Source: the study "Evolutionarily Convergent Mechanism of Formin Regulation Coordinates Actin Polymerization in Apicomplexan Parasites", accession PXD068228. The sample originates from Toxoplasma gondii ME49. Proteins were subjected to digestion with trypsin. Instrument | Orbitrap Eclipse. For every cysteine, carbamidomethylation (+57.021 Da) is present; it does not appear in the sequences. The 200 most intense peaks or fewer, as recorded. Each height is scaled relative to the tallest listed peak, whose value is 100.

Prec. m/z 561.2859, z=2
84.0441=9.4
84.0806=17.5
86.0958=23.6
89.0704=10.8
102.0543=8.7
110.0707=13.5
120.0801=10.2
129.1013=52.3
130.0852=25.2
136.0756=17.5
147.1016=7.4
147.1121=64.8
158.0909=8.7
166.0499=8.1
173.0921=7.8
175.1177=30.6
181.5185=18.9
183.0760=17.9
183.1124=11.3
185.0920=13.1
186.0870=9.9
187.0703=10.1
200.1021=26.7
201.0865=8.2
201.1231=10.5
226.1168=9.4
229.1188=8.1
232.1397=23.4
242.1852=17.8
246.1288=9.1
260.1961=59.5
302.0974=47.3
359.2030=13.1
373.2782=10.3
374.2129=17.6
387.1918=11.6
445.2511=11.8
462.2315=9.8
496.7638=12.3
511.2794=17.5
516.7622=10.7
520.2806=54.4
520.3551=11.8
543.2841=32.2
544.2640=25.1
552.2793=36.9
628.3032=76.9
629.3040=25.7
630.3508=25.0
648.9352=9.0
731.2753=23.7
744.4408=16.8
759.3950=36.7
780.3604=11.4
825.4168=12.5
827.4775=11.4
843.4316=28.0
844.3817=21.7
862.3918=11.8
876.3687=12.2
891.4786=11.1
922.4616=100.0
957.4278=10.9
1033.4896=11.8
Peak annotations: y1 (147.11), y2 (260.20), y3 (373.28), y4 (520.36), y6 (744.44), y7 (891.48), y8^2+ (496.76), b7 (862.39), y1-H2O (129.10), y1-NH3 (130.09), y2-H2O (242.19), y7-CH4SO (827.48), b6-H2O (731.28), b7-H2O (844.38), a1 (102.05), prec-H2O^2+ (552.28), immonium E-H2O (84.04), immonium K-NH3 (84.08), immonium L/I (86.10), immonium H (110.07), immonium F (120.08)
Proposed peptide: ETM[Oxidation]SHFLLK, very strong, 99%
Molecular formula: C50H80N12O15S; Mass error: -1.3 ppm; Bond coverage: 7 of 8; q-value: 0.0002; Observed mass: 1120.557 Da; Residues whose order the peaks leave open: S4-H5